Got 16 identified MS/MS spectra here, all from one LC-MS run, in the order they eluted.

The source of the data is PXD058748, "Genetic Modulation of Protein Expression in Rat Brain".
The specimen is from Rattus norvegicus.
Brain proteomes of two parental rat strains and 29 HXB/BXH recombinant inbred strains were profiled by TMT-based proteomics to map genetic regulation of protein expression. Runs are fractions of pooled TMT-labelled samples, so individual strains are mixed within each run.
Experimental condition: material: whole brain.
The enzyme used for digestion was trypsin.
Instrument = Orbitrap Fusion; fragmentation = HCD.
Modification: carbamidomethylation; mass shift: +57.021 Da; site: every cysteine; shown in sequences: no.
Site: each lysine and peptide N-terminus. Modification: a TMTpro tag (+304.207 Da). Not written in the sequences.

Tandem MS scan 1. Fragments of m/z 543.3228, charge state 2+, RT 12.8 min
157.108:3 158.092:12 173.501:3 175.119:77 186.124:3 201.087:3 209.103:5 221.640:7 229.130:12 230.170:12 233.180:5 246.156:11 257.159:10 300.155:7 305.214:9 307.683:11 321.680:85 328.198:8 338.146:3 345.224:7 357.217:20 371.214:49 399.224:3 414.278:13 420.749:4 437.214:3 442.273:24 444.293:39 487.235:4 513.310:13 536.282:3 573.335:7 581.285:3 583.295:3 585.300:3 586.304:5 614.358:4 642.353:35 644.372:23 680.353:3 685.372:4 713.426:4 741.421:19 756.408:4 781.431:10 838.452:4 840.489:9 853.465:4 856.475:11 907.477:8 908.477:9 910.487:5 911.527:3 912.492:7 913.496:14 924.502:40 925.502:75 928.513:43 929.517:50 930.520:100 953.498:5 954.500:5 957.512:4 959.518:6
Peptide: HAEVVAR
Conf.: 0.99
Molecular formula: C41[13C]7H81N13[15N]2O13; Precursor mass error: -0.3 ppm; Bond coverage: 6 of 6; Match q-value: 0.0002; Taxon: Rattus norvegicus; Order not fixed by the main ion series: none
Fragment matches:
ion	m/z
y1-H2O	157.108
y1-NH3	158.092
y1	175.119
y2-NH3	229.130
y2	246.156
int(AEV)	300.155
tag ion	305.214
y3-NH3	328.198
y3	345.224
b4^2+	371.214
int(AEVV)	399.224
a1	414.278
b5^2+	420.749
b1	442.273
y4	444.293
b2	513.310
y5	573.335
a3	614.358
b3	642.353
y6	644.372
a4	713.426
b4	741.421
b5	840.489
b6	911.527

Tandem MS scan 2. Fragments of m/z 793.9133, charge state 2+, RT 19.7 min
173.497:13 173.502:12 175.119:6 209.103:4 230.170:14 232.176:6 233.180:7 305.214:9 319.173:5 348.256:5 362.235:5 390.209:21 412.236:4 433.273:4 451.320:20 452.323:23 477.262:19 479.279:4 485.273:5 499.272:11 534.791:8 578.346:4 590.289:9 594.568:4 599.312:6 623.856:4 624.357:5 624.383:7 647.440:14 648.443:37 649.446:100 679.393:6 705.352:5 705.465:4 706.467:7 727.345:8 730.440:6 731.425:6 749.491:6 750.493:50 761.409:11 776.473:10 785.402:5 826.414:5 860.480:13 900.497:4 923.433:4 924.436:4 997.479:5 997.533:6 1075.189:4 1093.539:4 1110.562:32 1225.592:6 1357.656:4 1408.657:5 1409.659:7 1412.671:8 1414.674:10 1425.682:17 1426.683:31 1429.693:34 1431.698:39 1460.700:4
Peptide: GDLGNVHAEASGR
Conf.: 0.99
Molecular formula: C59[13C]7H108N20[15N]2O23; Precursor mass error: -0.8 ppm; Bond coverage: 10 of 12; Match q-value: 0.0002; Taxon: Rattus norvegicus; Order not fixed by the main ion series: G4-N5, S11-G12
Fragment matches:
ion	m/z
y1	175.119
tag ion	305.214
y3	319.173
b1	362.235
y4	390.209
b2	477.262
b7^2+	499.272
b8^2+	534.791
y6	590.289
b9^2+	599.312
y7	727.345
b5	761.409
parent-NH3^2+	785.402
y8	826.414
b6	860.480
y9-NH3	923.433
y9-NH3 isotope	924.436
y10	997.479
b7	997.533
y11-NH3	1093.539
y11	1110.562
y12	1225.592

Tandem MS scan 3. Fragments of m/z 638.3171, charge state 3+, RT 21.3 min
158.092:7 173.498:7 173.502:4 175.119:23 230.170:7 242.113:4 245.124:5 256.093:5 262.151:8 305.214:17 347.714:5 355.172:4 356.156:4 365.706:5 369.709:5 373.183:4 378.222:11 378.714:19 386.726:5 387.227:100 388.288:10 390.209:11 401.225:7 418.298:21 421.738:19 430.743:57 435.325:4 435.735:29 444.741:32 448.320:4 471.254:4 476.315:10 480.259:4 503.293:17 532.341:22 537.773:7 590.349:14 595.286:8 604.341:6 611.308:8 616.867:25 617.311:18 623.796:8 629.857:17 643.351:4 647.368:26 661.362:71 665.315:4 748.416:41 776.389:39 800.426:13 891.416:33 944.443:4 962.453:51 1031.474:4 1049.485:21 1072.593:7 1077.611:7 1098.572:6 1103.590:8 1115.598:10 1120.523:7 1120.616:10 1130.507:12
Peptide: LNDTAGSECGTLQSR
Conf.: 0.99
Molecular formula: C70[13C]7H130N22[15N]2O30S; Precursor mass error: +0.7 ppm; Bond coverage: 10 of 14; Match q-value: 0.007; Taxon: Rattus norvegicus; Order not fixed by the main ion series: A5-C9
Fragment matches:
ion	m/z
y1-NH3	158.092
y1	175.119
y2-NH3	245.124
y2	262.151
tag ion	305.214
y3-NH3	373.183
y3	390.209
b1	418.298
y4	503.293
b2	532.341
y5	604.341
y6-H2O	643.351
b3	647.368
y6	661.362
b4	748.416

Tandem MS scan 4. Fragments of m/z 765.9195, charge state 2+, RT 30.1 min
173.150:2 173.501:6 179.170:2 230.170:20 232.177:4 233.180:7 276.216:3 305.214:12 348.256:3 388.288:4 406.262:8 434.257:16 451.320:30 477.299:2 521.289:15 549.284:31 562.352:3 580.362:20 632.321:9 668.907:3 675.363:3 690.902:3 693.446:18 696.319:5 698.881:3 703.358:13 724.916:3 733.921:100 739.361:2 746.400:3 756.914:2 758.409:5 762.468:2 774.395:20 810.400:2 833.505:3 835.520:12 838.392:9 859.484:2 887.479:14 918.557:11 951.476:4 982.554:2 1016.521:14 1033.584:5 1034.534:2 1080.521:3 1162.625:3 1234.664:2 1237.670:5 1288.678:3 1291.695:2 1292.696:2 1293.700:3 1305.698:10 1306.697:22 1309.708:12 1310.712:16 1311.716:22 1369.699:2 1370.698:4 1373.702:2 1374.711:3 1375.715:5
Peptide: EDM[+15.9949]AALEK
Conf.: 0.99
Molecular formula: C53[13C]14H113N11[15N]4O22S; Precursor mass error: -0.8 ppm; Bond coverage: 6 of 7; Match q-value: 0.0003; Order not fixed by the main ion series: none
Fragment matches:
ion	m/z
tag ion	305.214
a1	406.262
b1	434.257
y1	451.320
a2	521.289
b2	549.284
y2-H2O	562.352
y2	580.362
b3-CH4SO	632.321
y3	693.446
b3	696.319
b4-CH4SO	703.358
parent-CH4SO^2+	733.921
parent-H2O^2+	756.914
b5-CH4SO	774.395
a5	810.400
y5	835.520
b5	838.392
b6-CH4SO	887.479
y6-CH4SO	918.557
b6	951.476
y6	982.554
b7-CH4SO	1016.521
y7-CH4SO	1033.584
b7	1080.521

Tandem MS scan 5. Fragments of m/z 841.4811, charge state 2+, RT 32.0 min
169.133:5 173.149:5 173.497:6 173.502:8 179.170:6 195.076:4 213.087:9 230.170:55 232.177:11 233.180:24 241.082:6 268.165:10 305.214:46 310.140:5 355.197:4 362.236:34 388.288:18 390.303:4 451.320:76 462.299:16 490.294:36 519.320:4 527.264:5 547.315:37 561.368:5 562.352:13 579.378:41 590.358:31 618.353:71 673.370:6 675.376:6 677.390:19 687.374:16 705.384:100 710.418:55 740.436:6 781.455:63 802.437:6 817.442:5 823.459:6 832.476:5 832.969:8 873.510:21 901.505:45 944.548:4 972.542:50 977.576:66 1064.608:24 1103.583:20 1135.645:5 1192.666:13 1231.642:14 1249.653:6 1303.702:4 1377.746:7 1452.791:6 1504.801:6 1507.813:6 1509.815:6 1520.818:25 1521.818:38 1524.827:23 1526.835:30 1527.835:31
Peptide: GQGASPVAMQK
Conf.: 0.99
Molecular formula: C60[13C]14H126N16[15N]4O21S; Precursor mass error: -0.1 ppm; Bond coverage: 10 of 10; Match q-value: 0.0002; Taxon: Rattus norvegicus; Order not fixed by the main ion series: none
Fragment matches:
ion	m/z
int(PVA)	268.165
tag ion	305.214
int(ASPV)	355.197
b1	362.236
y1	451.320
a2	462.299
b2	490.294
a3	519.320
int(PVAMQ)	527.264
b3	547.315
y2-H2O	561.368
y2-NH3	562.352
y2	579.378
a4	590.358
b4	618.353
a5	677.390
b5-H2O	687.374
b5	705.384
y3	710.418
y4	781.455
b6	802.437
parent-H2O^2+	832.476
parent-NH3^2+	832.969
a7	873.510
b7	901.505
a8	944.548
b8	972.542
y6	977.576
y7	1064.608
b9	1103.583
y8	1135.645
y9	1192.666
b10	1231.642
y10-NH3	1303.702

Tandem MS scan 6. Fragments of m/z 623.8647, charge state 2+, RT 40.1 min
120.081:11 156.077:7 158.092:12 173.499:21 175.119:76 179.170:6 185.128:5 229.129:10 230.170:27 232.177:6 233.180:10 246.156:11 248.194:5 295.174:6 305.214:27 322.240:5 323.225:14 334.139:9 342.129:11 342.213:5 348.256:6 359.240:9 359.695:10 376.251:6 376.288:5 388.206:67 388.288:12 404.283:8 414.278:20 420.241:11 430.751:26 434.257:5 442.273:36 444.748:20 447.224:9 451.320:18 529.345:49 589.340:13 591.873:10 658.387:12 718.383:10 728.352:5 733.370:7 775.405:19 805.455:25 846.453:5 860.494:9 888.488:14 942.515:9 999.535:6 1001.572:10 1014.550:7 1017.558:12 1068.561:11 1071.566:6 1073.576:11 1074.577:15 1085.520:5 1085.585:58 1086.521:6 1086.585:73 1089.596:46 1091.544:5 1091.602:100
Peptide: HFEGLIAR
Conf.: 0.99
Molecular formula: C51[13C]7H92N14[15N]2O14; Precursor mass error: -0.5 ppm; Bond coverage: 7 of 7; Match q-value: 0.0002; Taxon: Rattus norvegicus; Order not fixed by the main ion series: none
Fragment matches:
ion	m/z
immonium F	120.081
y1-NH3	158.092
y1	175.119
y2-NH3	229.129
y2	246.156
tag ion	305.214
int(FEG)	334.139
y3-NH3	342.213
y3	359.240
b4^2+	388.206
a1	414.278
b1	442.273
b5^2+	444.748
int(FEGL)	447.224
y5	529.345
b2	589.340
y6	658.387
b3	718.383
b4	775.405
y7	805.455
a5	860.494
b5	888.488
b6	1001.572

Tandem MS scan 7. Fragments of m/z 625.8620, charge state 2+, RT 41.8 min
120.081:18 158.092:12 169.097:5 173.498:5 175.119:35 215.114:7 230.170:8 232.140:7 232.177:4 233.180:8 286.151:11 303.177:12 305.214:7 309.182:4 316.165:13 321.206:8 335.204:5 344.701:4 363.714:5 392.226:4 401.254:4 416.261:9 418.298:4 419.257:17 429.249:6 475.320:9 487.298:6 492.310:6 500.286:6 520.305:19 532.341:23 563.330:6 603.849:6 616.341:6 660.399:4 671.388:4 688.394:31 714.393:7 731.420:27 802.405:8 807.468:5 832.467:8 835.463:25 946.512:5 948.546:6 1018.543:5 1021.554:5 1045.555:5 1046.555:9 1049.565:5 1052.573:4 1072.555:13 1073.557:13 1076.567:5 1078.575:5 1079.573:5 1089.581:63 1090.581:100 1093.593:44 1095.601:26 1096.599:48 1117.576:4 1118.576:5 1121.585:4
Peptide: NTPAFLAGR
Conf.: 0.99
Molecular formula: C50[13C]7H92N14[15N]2O15; Precursor mass error: -0.7 ppm; Bond coverage: 7 of 8; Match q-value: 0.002; Taxon: Rattus norvegicus; Order not fixed by the main ion series: P3-A4
Fragment matches:
ion	m/z
immonium F	120.081
y1-NH3	158.092
y1	175.119
y2-NH3	215.114
y2	232.140
y3-NH3	286.151
y3	303.177
tag ion	305.214
int(PAF)	316.165
y4	416.261
b1	419.257
int(PAFL)	429.249
a2	492.310
int(PAFLA)	500.286
b2	520.305
y5	563.330
a4	660.399
b4	688.394
y7-NH3	714.393
y7	731.420
a5	807.468
y8	832.467
b5	835.463
b6	948.546

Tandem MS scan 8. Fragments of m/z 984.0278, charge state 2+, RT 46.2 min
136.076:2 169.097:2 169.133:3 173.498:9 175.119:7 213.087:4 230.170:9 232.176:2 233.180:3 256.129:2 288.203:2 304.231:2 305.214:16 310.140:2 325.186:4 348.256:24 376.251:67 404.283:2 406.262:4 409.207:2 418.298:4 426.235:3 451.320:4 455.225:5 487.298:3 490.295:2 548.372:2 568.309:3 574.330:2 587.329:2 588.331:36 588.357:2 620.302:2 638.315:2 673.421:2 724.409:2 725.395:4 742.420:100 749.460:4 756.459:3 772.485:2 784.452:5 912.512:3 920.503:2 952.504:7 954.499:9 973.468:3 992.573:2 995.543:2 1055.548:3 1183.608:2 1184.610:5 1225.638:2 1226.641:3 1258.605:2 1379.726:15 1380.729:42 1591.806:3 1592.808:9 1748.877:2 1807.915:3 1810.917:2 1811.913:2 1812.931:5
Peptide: APDPVQTPDPASAQLR
Conf.: 0.99
Molecular formula: C79[13C]7H140N22[15N]2O28; Precursor mass error: -1.7 ppm; Bond coverage: 10 of 15; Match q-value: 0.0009; Taxon: Rattus norvegicus; Order not fixed by the main ion series: P2-D3, P4-V5, P8-D9, P10-A11, A13-Q14
Fragment matches:
ion	m/z
int(PA)	169.097
y1	175.119
int(PD)	213.087
int(PAS)	256.129
y2	288.203
tag ion	305.214
int(PDP)	310.140
int(PVQ)	325.186
a1	348.256
b1	376.251
int(PDPV)	409.207
int(PVQT)	426.235
int(PASAQ)	455.225
y4	487.298
int(PASAQL)	568.309
y5	574.330
b3	588.331
int(PDPVQT)	638.315
y7-H2O	724.409
y7-NH3	725.395
y7	742.420
a5	756.459
b5	784.452
b6	912.512
y9	954.499
b7-H2O	995.543
y10	1055.548
y11	1183.608
b9	1225.638
b9 isotope	1226.641
y13	1379.726
y15	1591.806

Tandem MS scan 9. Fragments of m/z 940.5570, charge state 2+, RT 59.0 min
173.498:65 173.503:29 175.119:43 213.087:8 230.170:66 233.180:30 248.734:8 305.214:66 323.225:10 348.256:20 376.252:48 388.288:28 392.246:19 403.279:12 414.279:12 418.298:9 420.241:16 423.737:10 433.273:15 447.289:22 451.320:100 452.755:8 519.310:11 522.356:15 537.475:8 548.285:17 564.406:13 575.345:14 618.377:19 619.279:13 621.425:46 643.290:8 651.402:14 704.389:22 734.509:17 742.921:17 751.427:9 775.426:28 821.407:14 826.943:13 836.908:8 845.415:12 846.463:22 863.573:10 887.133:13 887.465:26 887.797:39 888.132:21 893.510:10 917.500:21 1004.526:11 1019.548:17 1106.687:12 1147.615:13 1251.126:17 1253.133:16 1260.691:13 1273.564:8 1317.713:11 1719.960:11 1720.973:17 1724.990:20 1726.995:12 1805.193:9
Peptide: AAQEAAATQLGLK
Conf.: 0.99
Molecular formula: C70[13C]14H144N18[15N]4O25; Precursor mass error: -1.6 ppm; Bond coverage: 11 of 12; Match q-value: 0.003; Taxon: Rattus norvegicus; Order not fixed by the main ion series: T8-Q9
Fragment matches:
ion	m/z
tag ion	305.214
a1	348.256
b1	376.252
b2	447.289
y1	451.320
y2	564.406
b3	575.345
y3	621.425
b4	704.389
y4	734.509
b5	775.426
b6	846.463
b7	917.500

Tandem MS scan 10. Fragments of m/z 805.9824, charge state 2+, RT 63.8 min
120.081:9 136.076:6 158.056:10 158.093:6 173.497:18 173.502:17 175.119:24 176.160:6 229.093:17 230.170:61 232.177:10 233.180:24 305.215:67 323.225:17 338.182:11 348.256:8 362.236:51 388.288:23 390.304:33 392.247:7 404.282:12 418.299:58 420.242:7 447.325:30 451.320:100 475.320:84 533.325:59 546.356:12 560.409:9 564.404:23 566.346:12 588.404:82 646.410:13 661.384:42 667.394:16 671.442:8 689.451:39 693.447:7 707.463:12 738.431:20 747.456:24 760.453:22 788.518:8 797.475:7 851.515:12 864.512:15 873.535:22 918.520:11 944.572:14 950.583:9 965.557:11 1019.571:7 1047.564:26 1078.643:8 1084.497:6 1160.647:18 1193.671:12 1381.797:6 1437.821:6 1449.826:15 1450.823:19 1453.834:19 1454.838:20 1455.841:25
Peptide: LDLTGNEIK
Conf.: 0.99
Molecular formula: C59[13C]14H125N13[15N]4O22; Precursor mass error: -2.1 ppm; Bond coverage: 7 of 8; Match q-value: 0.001; Taxon: Rattus norvegicus; Order not fixed by the main ion series: G5-N6
Fragment matches:
ion	m/z
tag ion	305.215
a1	390.304
b1	418.299
y1	451.320
b2	533.325
y2	564.404
b3	646.410
y3	693.447
b4	747.456
parent-NH3^2+	797.475
y5	864.512
b6	918.520
y6	965.557
a7	1019.571
b7	1047.564
y7	1078.643
b8	1160.647
y8	1193.671

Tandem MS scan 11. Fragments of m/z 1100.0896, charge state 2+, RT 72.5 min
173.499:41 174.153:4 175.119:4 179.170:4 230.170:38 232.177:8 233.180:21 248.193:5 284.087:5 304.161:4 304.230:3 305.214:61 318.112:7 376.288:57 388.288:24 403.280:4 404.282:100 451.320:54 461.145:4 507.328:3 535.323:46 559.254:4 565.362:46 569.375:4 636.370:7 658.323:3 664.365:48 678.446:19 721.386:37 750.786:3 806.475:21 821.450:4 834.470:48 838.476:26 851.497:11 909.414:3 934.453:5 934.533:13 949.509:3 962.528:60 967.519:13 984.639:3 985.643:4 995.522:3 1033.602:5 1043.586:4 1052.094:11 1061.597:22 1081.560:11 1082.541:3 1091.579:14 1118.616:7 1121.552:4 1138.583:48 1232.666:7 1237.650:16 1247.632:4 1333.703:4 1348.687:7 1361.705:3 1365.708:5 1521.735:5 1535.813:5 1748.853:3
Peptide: VMEGLQVGNECLNK
Conf.: 0.99
Molecular formula: C81[13C]14H161N21[15N]4O29S2; Precursor mass error: -1.7 ppm; Bond coverage: 13 of 13; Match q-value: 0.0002; Taxon: Rattus norvegicus; Order not fixed by the main ion series: none
Fragment matches:
ion	m/z
tag ion	305.214
int(MEG)	318.112
a1	376.288
b1	404.282
y1	451.320
int(GNEC)	461.145
a2	507.328
b2	535.323
y2	565.362
a3	636.370
b3	664.365
y3	678.446
b4	721.386
a5	806.475
y4-NH3	821.450
b5	834.470
y4	838.476
a6	934.533
y5-H2O	949.509
b6	962.528
y5	967.519
a7	1033.602
b7-H2O	1043.586
b7	1061.597
y6	1081.560
parent-NH3^2+	1091.579
b8	1118.616
y7-NH3	1121.552
y7	1138.583
b9	1232.666
y8	1237.650
a10	1333.703
y9-NH3	1348.687
b10	1361.705
y9	1365.708
b11	1521.735
y11	1535.813
b13	1748.853

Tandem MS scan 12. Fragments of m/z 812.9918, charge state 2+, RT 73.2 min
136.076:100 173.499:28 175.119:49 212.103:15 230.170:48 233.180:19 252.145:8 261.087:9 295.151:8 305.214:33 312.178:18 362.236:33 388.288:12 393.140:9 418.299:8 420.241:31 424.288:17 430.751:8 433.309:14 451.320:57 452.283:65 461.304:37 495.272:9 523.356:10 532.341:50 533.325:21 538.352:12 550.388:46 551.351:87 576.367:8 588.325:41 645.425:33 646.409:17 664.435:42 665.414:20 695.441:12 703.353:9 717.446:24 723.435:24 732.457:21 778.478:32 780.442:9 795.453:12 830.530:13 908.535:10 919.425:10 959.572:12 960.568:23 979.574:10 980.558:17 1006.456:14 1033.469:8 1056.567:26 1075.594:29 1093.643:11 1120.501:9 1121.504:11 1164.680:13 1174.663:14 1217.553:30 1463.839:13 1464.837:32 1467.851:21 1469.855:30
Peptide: GVALSLDDVK
Conf.: 0.99
Molecular formula: C60[13C]14H127N13[15N]4O22; Precursor mass error: -0.1 ppm; Bond coverage: 9 of 9; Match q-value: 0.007; Order not fixed by the main ion series: none
Fragment matches:
ion	m/z
tag ion	305.214
b1	362.236
a2	433.309
y1	451.320
b2	461.304
b3	532.341
y2	550.388
b4	645.425
y3	665.414
b5	732.457
y4	780.442
b7	960.568
y6	980.558
b8	1075.594
y7	1093.643
y8	1164.680
b9	1174.663
Further peaks fit a co-eluting peptide: DLLALEQSK, charge 2, m/z 812.99; its peaks: b2 533.325, y2 538.352, b3 646.409, b4 717.446, y4 795.453, b5 830.530, y5 908.535, b6 959.572, y6 979.574

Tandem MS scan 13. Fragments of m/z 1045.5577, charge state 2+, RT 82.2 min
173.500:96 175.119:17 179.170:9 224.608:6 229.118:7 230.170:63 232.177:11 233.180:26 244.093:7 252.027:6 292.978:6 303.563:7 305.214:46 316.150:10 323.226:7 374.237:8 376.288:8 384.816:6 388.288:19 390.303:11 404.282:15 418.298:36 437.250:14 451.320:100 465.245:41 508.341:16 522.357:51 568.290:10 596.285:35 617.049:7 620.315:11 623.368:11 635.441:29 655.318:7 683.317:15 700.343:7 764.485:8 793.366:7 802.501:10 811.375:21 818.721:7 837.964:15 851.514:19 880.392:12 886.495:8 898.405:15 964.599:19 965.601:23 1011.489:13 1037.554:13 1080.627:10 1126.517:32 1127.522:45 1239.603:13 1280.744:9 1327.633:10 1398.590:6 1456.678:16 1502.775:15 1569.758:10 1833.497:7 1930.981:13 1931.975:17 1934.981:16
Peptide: CMSQSLDLSELAK
Conf.: 0.99
Molecular formula: C76[13C]14H154N18[15N]4O29S2; Precursor mass error: -1.7 ppm; Bond coverage: 12 of 12; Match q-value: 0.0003; Taxon: Rattus norvegicus; Order not fixed by the main ion series: none
Fragment matches:
ion	m/z
tag ion	305.214
int(SLD)	316.150
a1	437.250
y1	451.320
b1	465.245
y2	522.357
a2	568.290
b2	596.285
y3	635.441
a3	655.318
b3	683.317
y4	764.485
b4-H2O	793.366
b4	811.375
y5	851.514
b5-H2O	880.392
b5	898.405
y6	964.599
y6 isotope	965.601
b6	1011.489
b7	1126.517
b8	1239.603

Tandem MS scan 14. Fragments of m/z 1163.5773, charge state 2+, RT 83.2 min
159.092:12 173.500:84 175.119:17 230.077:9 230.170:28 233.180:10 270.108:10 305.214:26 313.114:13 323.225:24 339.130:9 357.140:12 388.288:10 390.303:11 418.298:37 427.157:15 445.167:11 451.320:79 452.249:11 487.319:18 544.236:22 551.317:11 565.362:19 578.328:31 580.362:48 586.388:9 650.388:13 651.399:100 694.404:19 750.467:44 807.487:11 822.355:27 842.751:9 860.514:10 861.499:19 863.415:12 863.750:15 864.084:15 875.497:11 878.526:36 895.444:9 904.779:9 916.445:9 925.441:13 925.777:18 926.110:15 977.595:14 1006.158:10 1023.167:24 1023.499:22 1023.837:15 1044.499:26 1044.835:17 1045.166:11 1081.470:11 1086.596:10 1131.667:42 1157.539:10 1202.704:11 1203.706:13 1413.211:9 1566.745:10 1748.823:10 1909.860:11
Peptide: LCPSLLQESATPCAFGDR
Conf.: 0.90
Molecular formula: C93[13C]7H161N25[15N]2O32S2; Precursor mass error: -0.8 ppm; Bond coverage: 6 of 17; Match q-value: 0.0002; Taxon: Rattus norvegicus; Order not fixed by the main ion series: P3-L5, L6-E8, S9-T11, P12-D17
Fragment matches:
ion	m/z
y1	175.119
tag ion	305.214
a1	390.303
b1	418.298
b2	578.328
y7	822.355
b5	875.497
y10	1081.470
y16	1748.823

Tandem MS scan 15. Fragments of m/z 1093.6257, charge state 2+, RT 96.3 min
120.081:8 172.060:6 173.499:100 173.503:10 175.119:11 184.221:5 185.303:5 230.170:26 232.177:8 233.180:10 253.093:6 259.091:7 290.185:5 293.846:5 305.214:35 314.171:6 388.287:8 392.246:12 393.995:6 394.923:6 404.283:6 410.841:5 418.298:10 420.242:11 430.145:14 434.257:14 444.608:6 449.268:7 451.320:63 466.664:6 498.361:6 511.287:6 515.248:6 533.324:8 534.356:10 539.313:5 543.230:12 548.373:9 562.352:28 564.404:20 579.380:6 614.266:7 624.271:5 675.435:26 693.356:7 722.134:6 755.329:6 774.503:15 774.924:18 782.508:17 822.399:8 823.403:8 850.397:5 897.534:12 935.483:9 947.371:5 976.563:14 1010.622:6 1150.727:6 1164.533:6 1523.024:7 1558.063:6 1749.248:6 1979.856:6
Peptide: SGILVSDAELDAFLK
Conf.: 0.99
Molecular formula: C87[13C]14H166N18[15N]4O30; Precursor mass error: -5.6 ppm; Bond coverage: 11 of 14; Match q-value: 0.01; Taxon: Rattus norvegicus; Order not fixed by the main ion series: S6-D7, A8-E9, A12-F13
Fragment matches:
ion	m/z
immonium F	120.081
tag ion	305.214
int(AEL)	314.171
b1	392.246
b2	449.268
y1	451.320
a3	534.356
b3	562.352
y2	564.404
b4	675.435
b5	774.503
y4	782.508
y5	897.534
b7	976.563
y6	1010.622

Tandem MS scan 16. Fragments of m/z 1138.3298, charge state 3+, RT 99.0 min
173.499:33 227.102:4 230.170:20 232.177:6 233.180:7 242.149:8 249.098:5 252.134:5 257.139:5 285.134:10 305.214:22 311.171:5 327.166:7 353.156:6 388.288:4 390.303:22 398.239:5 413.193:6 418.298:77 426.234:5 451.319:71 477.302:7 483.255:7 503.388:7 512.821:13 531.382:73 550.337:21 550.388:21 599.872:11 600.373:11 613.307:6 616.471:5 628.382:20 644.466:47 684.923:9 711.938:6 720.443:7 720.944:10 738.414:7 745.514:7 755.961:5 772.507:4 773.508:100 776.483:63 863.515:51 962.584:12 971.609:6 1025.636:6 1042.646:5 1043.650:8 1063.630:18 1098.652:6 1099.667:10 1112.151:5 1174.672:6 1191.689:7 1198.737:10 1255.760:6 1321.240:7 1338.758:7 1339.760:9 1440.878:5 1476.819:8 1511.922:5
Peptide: LLIEPTAGVGLAAVLSQHFQTVSPEVK
Conf.: 0.99
Molecular formula: C144[13C]14H260N34[15N]4O44; Precursor mass error: +1.4 ppm; Bond coverage: 18 of 26; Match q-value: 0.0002; Taxon: Rattus norvegicus; Order not fixed by the main ion series: P5-T6, L11-Q17, P24-E25
Fragment matches:
ion	m/z
int(EP)	227.102
int(GLA)	242.149
int(HF-CO)	257.139
int(HF)	285.134
tag ion	305.214
int(PTAG)	327.166
int(SQH)	353.156
a1	390.303
int(QHF)	413.193
b1	418.298
int(PTAGV)	426.234
y1	451.319
int(PTAGVG)	483.255
a2	503.388
b2	531.382
y2	550.388
a3	616.471
b3	644.466
y10^2+	738.414
a4	745.514
b4	773.508
y4	776.483
y5	863.515
y6	962.584
b6	971.609
b7	1042.646
y7	1063.630
b8	1099.667
y8-NH3	1174.672
y8	1191.689
b9	1198.737
b10	1255.760
y9	1338.758
y9 isotope	1339.760